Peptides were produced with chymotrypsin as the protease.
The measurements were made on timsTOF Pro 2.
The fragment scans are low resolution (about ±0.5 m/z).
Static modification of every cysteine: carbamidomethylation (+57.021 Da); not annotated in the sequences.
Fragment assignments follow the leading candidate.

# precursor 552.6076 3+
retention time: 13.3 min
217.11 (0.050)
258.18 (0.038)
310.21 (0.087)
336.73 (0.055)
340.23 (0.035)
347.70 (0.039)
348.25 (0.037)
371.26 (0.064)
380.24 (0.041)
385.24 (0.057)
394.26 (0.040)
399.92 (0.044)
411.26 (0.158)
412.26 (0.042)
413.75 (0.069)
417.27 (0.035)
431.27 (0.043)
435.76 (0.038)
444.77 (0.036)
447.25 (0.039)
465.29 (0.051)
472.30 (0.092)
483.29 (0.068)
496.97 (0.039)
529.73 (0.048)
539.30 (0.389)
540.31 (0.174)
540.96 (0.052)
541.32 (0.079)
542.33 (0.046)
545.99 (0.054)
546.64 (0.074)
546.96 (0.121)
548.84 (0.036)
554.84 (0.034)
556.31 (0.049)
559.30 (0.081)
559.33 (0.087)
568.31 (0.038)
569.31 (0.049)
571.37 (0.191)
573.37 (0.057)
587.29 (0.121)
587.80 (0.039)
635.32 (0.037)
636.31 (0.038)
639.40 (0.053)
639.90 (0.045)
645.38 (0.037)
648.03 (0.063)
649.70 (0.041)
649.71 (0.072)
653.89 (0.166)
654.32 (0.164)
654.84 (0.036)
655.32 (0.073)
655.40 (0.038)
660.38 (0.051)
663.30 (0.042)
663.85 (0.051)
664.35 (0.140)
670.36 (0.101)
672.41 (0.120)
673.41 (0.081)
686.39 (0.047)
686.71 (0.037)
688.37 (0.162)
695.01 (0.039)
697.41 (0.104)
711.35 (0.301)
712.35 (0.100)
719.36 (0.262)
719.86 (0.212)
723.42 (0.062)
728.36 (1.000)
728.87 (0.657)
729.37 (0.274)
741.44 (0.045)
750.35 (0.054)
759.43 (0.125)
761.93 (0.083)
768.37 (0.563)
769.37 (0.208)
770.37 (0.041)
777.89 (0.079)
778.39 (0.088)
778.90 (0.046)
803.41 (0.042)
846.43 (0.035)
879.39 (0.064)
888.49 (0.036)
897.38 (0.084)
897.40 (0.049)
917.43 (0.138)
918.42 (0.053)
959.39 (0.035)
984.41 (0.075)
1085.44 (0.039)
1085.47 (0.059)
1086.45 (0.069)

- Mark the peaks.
  310.21 → y2
394.26 → y3-NH3
411.26 → y3
412.26 → y3 13C
444.77 → b8^2
539.30 → y5
540.31 → y5 13C
546.96 → parent-H2O^3
559.33 → b11^2
571.37 → b5
587.80 → b12^2
636.31 → y6-H2O
654.32 → y6
663.85 → y13^2
672.41 → b6
711.35 → y7
712.35 → y7 13C
719.36 → y14-H2O^2
728.36 → y14^2
741.44 → b7-H2O
759.43 → b7
768.37 → y8
769.37 → y8 13C
777.89 → y15^2
888.49 → b8
897.38 → y9
984.41 → y10
1085.47 → y11

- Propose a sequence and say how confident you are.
  TVEKITSEGGDGATKY
Match confidence: 0.99

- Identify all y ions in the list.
  y2, y3, y5, y6, y7, y8, y9, y10, y11, y13, y14 and y15.

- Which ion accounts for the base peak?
  The identity of the m/z 728.36 peak is y14^2: the last 14 residues (EKITSEGGDGATKY), charge 2+.